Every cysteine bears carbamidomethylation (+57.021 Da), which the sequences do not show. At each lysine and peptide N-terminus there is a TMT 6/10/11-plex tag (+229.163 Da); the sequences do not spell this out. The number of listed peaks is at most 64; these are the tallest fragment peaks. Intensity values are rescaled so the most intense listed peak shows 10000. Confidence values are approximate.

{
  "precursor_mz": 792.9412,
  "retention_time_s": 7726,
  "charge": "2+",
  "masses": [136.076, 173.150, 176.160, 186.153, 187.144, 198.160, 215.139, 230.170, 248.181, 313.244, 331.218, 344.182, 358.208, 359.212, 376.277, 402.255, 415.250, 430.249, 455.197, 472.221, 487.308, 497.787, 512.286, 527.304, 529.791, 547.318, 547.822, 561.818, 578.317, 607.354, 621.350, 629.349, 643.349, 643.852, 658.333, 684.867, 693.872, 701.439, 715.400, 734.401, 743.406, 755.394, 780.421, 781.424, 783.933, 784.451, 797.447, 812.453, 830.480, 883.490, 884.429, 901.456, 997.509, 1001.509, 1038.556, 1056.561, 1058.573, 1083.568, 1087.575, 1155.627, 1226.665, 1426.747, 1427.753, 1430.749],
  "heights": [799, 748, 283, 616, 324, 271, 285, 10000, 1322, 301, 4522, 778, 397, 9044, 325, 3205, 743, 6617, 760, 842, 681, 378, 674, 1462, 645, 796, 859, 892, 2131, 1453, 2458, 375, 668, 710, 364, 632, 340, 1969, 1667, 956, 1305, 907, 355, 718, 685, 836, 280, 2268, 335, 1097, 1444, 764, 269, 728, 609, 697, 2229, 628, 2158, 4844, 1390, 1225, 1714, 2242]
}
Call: EAPPMEKPEV (almost certain, 99%)
PTMs: only the fixed ones
Error: +2.8 ppm
Cleavages seen: 7 of 9
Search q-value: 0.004
Protein match: Small ribosomal subunit protein uS19 (RPS15, P62841)
Residues: 66-75
Taxon: Homo sapiens
Observed mass: 1583.868 Da
Cleavage: one end was not made by the enzyme
Order not fixed by the main ion series: P4-M5, P8-E9
Peak assignments:
intact tag 230.170
a1 331.218
y3 344.182
b1 359.212
a2 402.255
b2 430.249
PPME internal 455.197
EK internal 487.308
b3 527.304
y7^2 529.791
y8^2 578.317
b7^2 621.350
y4 701.439
PMEK internal 715.400
b9^2 734.401
b5 755.394
prec-H2O^2 783.933
PPMEK internal 812.453
y5 830.480
b6 884.429
y7 1058.573
y8 1155.627
y9 1226.665

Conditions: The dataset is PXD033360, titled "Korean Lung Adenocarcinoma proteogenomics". organism=Homo sapiens. Conditions of this sample: material: lung tissue; clinical group: never-smoker lung adenocarcinoma without EGFR or ALK alteration; extract: tryptic peptides, high-pH reversed-phase fraction, global proteome; fraction: 24. Proteins were cut into peptides with trypsin. Acquisition details: instrument Q Exactive, fragmentation HCD.